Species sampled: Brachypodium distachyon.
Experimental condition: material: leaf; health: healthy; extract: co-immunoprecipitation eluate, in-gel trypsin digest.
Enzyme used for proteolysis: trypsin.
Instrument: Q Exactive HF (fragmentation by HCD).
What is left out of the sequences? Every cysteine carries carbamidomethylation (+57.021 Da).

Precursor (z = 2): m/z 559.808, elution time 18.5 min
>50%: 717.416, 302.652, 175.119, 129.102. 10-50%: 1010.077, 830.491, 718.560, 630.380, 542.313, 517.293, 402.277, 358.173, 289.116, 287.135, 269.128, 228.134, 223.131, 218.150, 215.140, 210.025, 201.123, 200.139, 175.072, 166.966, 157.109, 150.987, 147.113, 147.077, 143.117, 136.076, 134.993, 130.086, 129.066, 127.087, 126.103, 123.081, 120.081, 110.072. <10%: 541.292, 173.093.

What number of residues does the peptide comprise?
11 amino acid residues.

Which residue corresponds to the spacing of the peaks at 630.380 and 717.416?
The distance between the peaks is 87.036, which fits the residue mass of serine (S), 87.032.

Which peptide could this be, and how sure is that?
SSNLSLDALAK, confident, 99%

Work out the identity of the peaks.
y1-H2O (129.102), y1-NH3 (130.086), a2 (147.077), y1 (147.113), b2 (175.072), y2-H2O (200.139), y2-NH3 (201.123), y2 (218.150), b3 (289.116), y4 (402.277), y5 (517.293), y6 (630.380), y7 (717.416), y8 (830.491)